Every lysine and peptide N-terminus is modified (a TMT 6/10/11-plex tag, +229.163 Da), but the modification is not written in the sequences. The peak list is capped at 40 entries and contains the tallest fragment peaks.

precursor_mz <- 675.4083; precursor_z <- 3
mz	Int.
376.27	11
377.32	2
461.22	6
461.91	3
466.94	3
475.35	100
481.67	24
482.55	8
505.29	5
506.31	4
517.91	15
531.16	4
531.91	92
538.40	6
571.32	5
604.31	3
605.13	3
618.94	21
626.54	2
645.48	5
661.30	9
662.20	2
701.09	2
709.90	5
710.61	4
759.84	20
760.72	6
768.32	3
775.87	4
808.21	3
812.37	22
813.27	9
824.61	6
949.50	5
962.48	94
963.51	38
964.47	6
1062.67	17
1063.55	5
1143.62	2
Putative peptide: DLIIQHIPGFWVK 0.99
Modifications: only the fixed ones; Formula: C93[13C]8H156N20[15N]2O21; Calculated monoisotopic mass: 2023.2024 Da; Mass error: +0.3 ppm; Explained intensity: 75%; Bonds covered: 6 of 12; Source protein: Testis-specific Y-encoded-like protein 2 (TSPYL2, Q9H2G4)
Labelled peaks: y1 376.27, y3 661.30, y6 962.48, y6^2 481.67, y7^2 538.40, b3 571.32, b5 812.37, b6 949.50, b7 1062.67, b7^2 531.91, y2 or b6^2 475.35, y1 isotope 377.32, y3 isotope 662.20, b5 isotope 813.27, y6 isotope 963.51, b7 isotope 1063.55

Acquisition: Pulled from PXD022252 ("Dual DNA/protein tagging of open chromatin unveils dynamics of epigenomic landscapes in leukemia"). Sample: Homo sapiens. Sample conditions: material: nuclear lysate; extract: streptavidin enrichment of biotin-tagged chromatin proteins. The protease used was trypsin. Acquired on LTQ Orbitrap with CID. Fragment tolerance: 0.5 m/z.